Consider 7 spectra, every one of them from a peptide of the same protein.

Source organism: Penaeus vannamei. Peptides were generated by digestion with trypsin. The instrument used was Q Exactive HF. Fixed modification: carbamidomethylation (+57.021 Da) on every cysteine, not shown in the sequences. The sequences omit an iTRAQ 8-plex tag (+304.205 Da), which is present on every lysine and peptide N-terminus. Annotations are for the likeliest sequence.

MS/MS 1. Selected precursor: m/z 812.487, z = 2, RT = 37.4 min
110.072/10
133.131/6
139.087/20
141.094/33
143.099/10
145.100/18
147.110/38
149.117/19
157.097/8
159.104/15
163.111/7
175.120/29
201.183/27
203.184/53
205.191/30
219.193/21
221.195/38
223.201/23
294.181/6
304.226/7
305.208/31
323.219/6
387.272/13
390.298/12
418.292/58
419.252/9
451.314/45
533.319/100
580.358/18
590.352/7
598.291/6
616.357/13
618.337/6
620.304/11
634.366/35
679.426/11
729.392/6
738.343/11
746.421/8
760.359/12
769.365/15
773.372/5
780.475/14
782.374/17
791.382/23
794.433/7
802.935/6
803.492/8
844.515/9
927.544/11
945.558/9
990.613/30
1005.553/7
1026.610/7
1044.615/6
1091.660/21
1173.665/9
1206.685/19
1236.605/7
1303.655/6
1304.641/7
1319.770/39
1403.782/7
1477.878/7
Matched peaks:
y1 +K 451.314
y2 +E 580.358
y3 +V 679.426
y4 +T 780.475
y6 +PL 990.613
y7 +T 1091.660
y8 +D 1206.685
b1 +I 418.292
b2 +D 533.319
b3 +T 634.366
b5 +PL 844.515
b6 +T 945.558
b7 +V 1044.615
b8 +E 1173.665
b3-H2O 616.357
b6-H2O 927.544
b7-H2O 1026.610
a1 390.298
p-H2O++ 803.492
Peptide call: IDTPLTVEK
Confidence in the match: 0.99

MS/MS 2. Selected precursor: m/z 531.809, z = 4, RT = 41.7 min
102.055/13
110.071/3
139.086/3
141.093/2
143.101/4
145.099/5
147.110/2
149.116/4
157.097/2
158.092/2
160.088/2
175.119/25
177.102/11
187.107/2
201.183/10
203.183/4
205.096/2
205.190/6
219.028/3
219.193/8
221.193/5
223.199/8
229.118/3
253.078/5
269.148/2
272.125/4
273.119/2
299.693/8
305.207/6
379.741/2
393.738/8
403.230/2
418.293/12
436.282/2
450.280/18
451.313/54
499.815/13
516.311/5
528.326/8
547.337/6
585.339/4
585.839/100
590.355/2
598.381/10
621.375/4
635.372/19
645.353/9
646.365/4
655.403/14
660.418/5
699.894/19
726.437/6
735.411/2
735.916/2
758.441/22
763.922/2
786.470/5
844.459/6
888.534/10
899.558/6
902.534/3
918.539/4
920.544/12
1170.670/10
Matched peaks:
y1 +K 451.313
y2 +F 598.381
y2++ 299.693
y3 +G 655.403
y4 +A 726.437
b2 +RE 590.355
b4 +PV 786.470
b4++ 393.738
b5 +I 899.558
b5++ 450.280
b6++ +V 499.815
b7++ +G 528.326
b8 +D 1170.670
b8++ 585.839
b9++ +V 635.372
b10++ +E 699.894
b11++ +A 735.411
b12++ +G 763.922
internal VG 157.097
internal GF-CO 177.102
internal GF 205.096
internal VE 229.118
internal VGD 272.125
imm. E 102.055
b11++ M+1 735.916
Peptide call: REPVIVGDVEAGFK
Confidence in the match: 0.99

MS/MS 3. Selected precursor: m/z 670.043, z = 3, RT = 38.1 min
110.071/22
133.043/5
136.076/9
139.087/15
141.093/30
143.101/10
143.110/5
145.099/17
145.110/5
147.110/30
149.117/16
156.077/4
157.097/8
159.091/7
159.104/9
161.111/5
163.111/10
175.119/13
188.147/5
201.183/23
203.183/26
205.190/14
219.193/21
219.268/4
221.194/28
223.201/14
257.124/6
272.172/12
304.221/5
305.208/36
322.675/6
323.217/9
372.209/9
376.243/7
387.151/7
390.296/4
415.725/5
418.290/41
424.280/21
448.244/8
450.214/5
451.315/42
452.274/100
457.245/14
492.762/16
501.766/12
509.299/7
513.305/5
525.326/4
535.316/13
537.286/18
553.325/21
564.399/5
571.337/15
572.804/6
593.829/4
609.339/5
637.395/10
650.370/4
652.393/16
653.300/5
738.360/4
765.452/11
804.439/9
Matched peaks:
y1 +K 451.315
y2 +W 637.395
y4 +GA 765.452
b1 +A 376.243
b2 +H 513.305
b3++ +M 322.675
b4++ +V 372.209
b5++ +S 415.725
b7++ +TA 501.766
b8++ +A 537.286
b9++ +A 572.804
b6-H2O++ 457.245
b7-H2O++ 492.762
imm. H 110.071
imm. W 159.091
whole tag 305.208
Peptide call: AHMVSTAAAVGAWK
Confidence in the match: 0.99

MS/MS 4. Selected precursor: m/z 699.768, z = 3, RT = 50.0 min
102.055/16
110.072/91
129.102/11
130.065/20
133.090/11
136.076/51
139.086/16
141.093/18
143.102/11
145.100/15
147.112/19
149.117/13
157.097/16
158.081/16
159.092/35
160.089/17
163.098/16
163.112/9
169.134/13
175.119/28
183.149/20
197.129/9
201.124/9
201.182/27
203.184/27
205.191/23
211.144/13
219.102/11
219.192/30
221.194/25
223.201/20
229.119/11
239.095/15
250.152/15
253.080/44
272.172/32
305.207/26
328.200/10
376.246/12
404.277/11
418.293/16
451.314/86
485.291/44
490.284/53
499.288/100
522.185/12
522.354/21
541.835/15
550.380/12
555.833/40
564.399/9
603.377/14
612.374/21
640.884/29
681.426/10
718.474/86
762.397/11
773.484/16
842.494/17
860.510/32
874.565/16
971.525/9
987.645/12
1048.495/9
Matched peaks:
y1 +K 451.314
y2 +A 522.354
y4 +PV 718.474
y6 +GV 874.565
y7 +L 987.645
b1 +A 376.246
b3 +VQ 603.377
b5 +VA 773.484
b6 +S 860.510
b7++ +H 499.288
b8++ +I 555.833
b9++ +L 612.374
b10++ +G 640.884
b6-H2O 842.494
b7-H2O++ 490.284
internal GV-CO 129.102
internal GV 157.097
internal VP-CO 169.134
internal VP 197.129
imm. H 110.072
Peptide call: AVQVASHILGVPVAK
Confidence in the match: 0.99

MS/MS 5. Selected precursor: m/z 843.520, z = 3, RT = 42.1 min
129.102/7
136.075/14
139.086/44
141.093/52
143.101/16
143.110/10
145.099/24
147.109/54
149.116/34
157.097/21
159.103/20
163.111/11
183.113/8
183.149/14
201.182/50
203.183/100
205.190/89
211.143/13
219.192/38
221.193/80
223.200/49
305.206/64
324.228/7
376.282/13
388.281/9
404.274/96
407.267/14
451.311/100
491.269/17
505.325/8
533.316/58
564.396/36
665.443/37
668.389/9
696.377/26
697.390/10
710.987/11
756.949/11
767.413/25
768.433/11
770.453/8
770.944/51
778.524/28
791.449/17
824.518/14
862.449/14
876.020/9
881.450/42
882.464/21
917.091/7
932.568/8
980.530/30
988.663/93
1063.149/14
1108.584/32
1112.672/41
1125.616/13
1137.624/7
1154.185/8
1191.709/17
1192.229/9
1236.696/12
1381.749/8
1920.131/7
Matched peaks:
y1 +K 451.311
y2 +I 564.396
y3 +T 665.443
y4 +L 778.524
y6 +PI 988.663
y7++ +K 710.987
y11++ 917.091
y13++ +EY 1063.149
b1 +V 404.274
b2 +E 533.316
b3 +Y 696.377
b4 +A 767.413
b5 +N 881.450
b6 +V 980.530
b7 +Q 1108.584
b8++ +K 770.944
b10++ +PI 876.020
b11++ +L 932.568
y3-H2O++ 324.228
a1 376.282
a2 505.325
a3 668.389
internal PI-CO 183.149
internal PI 211.143
imm. Y 136.075
Peptide call: VEYANVQKPILTIK
Confidence in the match: 0.99

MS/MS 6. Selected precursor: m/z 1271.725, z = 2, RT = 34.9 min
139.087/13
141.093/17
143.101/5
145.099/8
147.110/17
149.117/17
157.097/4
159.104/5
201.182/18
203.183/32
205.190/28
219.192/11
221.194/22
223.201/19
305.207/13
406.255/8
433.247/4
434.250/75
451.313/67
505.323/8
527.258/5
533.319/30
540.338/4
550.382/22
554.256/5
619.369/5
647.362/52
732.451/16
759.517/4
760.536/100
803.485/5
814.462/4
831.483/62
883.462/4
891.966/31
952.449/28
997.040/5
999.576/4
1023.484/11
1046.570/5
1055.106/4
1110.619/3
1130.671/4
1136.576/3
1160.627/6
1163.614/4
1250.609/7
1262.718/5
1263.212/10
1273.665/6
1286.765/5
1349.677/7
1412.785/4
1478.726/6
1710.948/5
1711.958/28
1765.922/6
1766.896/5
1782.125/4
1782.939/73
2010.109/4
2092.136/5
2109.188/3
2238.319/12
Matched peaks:
y1 +K 451.313
y2 +V 550.382
y4 +PI 760.536
y8 1130.671
y9 +R 1286.765
y14 1711.958
y17 +NLA 2010.109
y18 +V 2109.188
y18++ 1055.106
b1 +E 434.250
b2 +V 533.319
b3 +N 647.362
b5 +LA 831.483
b7 +PA 999.576
b11 1412.785
b15 1782.939
b15++ 891.966
b17++ +PI 997.040
b18 +V 2092.136
b18++ 1046.570
b5-NH3 814.462
b9-NH3 1110.619
b15-NH3 1765.922
b15-NH3++ 883.462
a1 406.255
a2 505.323
a3 619.369
a5 803.485
p-H2O++ 1262.718
p-NH3++ 1263.212
Peptide call: EVNLAPAGAERPSADPIVK
Confidence in the match: 0.99

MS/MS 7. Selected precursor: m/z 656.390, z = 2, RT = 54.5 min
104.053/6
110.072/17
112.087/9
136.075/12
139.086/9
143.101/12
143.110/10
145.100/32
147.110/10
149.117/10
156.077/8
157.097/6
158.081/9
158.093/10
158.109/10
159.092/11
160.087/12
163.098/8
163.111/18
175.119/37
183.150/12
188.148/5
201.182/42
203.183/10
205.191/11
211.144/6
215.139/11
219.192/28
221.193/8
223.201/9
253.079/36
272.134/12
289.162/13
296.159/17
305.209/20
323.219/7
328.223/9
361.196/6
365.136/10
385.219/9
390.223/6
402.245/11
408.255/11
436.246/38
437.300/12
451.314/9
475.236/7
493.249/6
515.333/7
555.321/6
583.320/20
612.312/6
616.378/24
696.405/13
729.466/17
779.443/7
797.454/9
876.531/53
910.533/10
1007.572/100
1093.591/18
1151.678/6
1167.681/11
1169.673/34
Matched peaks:
y1 +R 175.119
y3 +GG 289.162
y4 +I 402.245
y5 +L 515.333
y6 +T 616.378
y7 +I 729.466
y8 +F 876.531
b2 +MF 583.320
b3 +I 696.405
b4 +T 797.454
b5 +L 910.533
y1-NH3 158.093
y3-NH3 272.134
y4-NH3 385.219
b4-H2O 779.443
a1 408.255
a2 555.321
internal ITL 328.223
imm. M 104.053
imm. R-NH3 112.087
Peptide call: MFITLIGGR
Confidence in the match: 0.99

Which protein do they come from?
Xanthine dehydrogenase (C7M84_013571, A0A3R7NW33).

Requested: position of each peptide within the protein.
VEYANVQKPILTIK (633-646), REPVIVGDVEAGFK (665-678), AHMVSTAAAVGAWK (757-770), MFITLIGGR (783-791), EVNLAPAGAERPSADPIVK (893-911), AVQVASHILGVPVAK (995-1009), IDTPLTVEK (1238-1246).

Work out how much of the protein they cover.
Coverage by residue: 94 of 1260 (7%).